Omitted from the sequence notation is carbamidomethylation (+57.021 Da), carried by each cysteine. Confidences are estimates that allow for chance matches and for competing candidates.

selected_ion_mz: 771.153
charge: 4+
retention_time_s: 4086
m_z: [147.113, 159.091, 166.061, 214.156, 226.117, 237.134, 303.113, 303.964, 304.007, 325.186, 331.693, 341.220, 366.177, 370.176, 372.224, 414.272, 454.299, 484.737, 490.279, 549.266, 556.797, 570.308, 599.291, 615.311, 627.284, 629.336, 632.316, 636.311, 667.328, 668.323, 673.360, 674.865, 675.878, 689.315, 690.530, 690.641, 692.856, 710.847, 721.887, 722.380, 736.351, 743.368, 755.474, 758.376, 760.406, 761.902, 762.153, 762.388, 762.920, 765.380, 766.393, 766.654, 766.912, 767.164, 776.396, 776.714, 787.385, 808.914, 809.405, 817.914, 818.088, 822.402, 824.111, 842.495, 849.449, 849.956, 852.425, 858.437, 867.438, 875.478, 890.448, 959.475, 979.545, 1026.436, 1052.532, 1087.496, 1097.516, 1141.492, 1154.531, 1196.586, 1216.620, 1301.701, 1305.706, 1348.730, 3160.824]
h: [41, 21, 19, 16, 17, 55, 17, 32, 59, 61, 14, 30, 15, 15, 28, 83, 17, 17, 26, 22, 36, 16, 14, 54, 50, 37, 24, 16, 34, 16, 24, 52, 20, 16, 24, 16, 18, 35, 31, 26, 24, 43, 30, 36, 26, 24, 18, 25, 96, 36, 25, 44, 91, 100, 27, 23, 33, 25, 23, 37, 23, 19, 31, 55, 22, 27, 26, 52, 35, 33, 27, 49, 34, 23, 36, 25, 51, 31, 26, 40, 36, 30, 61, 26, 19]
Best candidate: IRETDQPQEVHSLTVPGSQHSVEIPGLK
Confidence: 99%
PTMs: none
Molecular formula: C133H217N39O45
Theoretical neutral mass: 3080.5891 Da
Backbone bonds with an ion: 16 of 27
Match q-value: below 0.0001
Protein match: Tenascin (TNC, F1MRZ6)
Taxon: Bos taurus
Order not fixed by the main ion series: I1-D5, P7-Q8, L13-T14, P16-Q19, P25-L27
Peak annotations: 767.164 [parent-NH3⁴⁺+i], 766.912 [parent-NH3⁴⁺], 414.272 [y4], 842.495 [y8], 615.311 [b5], 674.865 [y13²⁺], 858.437 [b15-H2O²⁺], 1097.516 [b9], 766.654 [parent-H2O⁴⁺], 743.368 [b6], 147.113 [y1], 1196.586 [b10], 629.336 [y18³⁺], 817.914 [b14²⁺], 758.376 [b13-H2O²⁺], 867.438 [b15²⁺], 710.847 [b12²⁺], 667.328 [b11²⁺], 979.545 [y9], 755.474 [y7], 776.396 [b21³⁺], 490.279 [y9²⁺], 852.425 [b23³⁺], 1348.730 [y13], 808.914 [b14-H2O²⁺], 809.405 [b22³⁺], 549.266 [b9²⁺], 822.402 [b7-H2O], 484.737 [b8²⁺], 366.177 [internal-EVH]

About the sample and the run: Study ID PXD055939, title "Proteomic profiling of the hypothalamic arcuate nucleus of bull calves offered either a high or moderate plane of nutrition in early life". In terms of species, the sample is from Bos taurus. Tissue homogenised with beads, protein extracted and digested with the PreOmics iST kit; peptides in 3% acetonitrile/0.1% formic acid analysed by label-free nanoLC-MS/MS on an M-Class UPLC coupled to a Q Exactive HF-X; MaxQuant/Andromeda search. Conditions of this sample: material: hypothalamic arcuate nucleus. The protein sample was treated with trypsin for digestion. Fragmentation = HCD.